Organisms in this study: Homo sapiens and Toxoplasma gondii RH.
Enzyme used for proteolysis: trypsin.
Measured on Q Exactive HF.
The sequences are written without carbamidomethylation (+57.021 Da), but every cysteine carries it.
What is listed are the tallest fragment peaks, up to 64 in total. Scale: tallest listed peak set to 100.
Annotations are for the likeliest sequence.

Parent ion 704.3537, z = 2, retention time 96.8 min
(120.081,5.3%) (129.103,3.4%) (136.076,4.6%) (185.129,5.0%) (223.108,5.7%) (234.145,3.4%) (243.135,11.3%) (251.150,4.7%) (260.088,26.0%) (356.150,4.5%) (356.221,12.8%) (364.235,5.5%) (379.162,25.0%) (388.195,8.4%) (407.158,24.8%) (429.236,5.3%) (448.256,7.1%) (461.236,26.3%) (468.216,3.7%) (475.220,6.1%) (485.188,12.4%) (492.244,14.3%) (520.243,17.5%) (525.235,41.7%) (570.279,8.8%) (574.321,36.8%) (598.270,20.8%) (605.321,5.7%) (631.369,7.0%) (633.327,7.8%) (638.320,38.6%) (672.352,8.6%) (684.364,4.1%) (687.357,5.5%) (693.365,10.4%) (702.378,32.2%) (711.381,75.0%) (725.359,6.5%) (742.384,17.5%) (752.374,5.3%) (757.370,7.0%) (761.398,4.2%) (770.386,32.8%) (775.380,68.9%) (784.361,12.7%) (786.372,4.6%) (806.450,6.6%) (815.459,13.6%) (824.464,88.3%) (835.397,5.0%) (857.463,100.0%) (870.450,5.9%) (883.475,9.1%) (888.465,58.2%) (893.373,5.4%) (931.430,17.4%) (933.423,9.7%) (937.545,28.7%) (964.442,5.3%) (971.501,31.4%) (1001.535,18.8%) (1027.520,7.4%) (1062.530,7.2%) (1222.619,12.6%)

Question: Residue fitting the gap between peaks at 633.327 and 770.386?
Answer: Peak-to-peak difference 137.059; matches histidine (H), residue mass 137.059.

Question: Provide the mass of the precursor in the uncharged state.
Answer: 1406.693 Da = 2 × (m/z − 1.00728).

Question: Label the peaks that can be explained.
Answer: 234.145 y2 +SK, 468.216 y4 +SM[Oxidation], 525.235 y5 +G, 638.320 y6 +I, 775.380 y7 +H, 388.195 y7^2+, 888.465 y8 +L, 260.088 b3 +SGD, 407.158 b4 +F, 520.243 b5 +I, 633.327 b6 +L, 770.386 b7 +H, 883.475 b8 +I, 1027.520 b10 +GS, 129.103 y1-H2O, 461.236 y5-CH4SO, 574.321 y6-CH4SO, 711.381 y7-CH4SO, 757.370 y7-H2O, 824.464 y8-CH4SO, 870.450 y8-H2O, 937.545 y9-CH4SO, 752.374 b7-H2O, 379.162 a4, 492.244 a5, 672.352 parent-CH4SO^2+, 364.235 int(ILH), 120.081 Imm-F

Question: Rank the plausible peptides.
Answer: {"SGDFILHIGSM[Oxidation]SK": "99%"}

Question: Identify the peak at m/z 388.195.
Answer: m/z 388.195 is identified as y7^2+, representing the last 7 residues (HIGSMSK), charge 2+.

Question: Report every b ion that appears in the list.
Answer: b3, b4, b5, b6, b7, b8 and b10.

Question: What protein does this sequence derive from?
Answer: Alanine--tRNA ligase (TGVEG_219540, V4Z4M5, Toxoplasma gondii), residues 846 to 858 (other genes whose proteins hold it: 1).

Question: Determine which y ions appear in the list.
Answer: y2, y4, y5, y6, y7 and y8.